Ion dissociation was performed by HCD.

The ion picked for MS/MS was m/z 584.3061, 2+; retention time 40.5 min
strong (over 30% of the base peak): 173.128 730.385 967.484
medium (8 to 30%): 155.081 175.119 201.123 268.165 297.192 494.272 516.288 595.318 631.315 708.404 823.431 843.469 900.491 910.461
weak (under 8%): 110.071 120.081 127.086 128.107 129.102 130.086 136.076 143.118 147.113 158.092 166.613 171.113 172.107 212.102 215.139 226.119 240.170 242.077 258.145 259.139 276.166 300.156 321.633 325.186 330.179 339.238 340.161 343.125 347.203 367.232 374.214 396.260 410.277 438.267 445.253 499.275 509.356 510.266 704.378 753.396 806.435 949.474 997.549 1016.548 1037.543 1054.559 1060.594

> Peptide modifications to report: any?
No, there is none to report.

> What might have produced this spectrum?
SLGSDLTFATR (very strong)

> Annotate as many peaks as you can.
- imm F, 120.081
- internal-LG-CO, 143.118
- y1-NH3, 158.092
- internal-LG, 171.113
- a2, 173.128
- y1, 175.119
- b2, 201.123
- internal-LT, 215.139
- b3, 258.145
- y2-NH3, 259.139
- y2, 276.166
- y3-NH3, 330.179
- y3, 347.203
- y4, 494.272
- y5, 595.318
- y6, 708.404
- y7, 823.431
- y8, 910.461
- y9-H2O, 949.474
- y9, 967.484

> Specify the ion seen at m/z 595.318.
That's y5 at m/z 595.318, in other words the last 5 residues (TFATR), charge 1+.

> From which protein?
Beta-2-syntrophin (SNTB2, Q13425), residues 395 to 405.

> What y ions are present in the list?
y1, y2, y3, y4, y5, y6, y7, y8 and y9.